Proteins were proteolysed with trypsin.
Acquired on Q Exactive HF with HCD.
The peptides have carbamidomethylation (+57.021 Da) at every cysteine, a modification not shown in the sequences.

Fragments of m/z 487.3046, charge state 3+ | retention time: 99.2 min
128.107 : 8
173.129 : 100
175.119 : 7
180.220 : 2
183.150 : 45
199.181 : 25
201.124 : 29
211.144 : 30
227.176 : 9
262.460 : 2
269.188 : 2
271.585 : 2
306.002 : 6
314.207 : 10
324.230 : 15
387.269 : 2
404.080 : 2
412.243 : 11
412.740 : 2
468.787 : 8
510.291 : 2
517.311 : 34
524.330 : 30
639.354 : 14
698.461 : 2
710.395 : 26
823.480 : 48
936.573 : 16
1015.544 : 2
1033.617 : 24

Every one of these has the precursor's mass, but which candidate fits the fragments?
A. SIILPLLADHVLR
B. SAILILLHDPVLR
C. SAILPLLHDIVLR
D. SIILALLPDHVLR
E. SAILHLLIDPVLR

SIILPLLADHVLR, labeled A. How many b and y ions does each candidate match? 13 for A, 2 for B, 2 for C, 9 for D and 2 for E.

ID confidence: near certain
Matched peaks:
173.129 a2
175.119 y1
183.150 internal LP-CO
199.181 internal II-CO
201.124 b2
211.144 internal LP
227.176 internal II
314.207 b3
324.230 internal ILP
387.269 y3
412.243 y7++
468.787 y8++
510.291 internal PLLAD
517.311 y9++
524.330 y4
639.354 y5
710.395 y6
823.480 y7
936.573 b9
1033.617 y9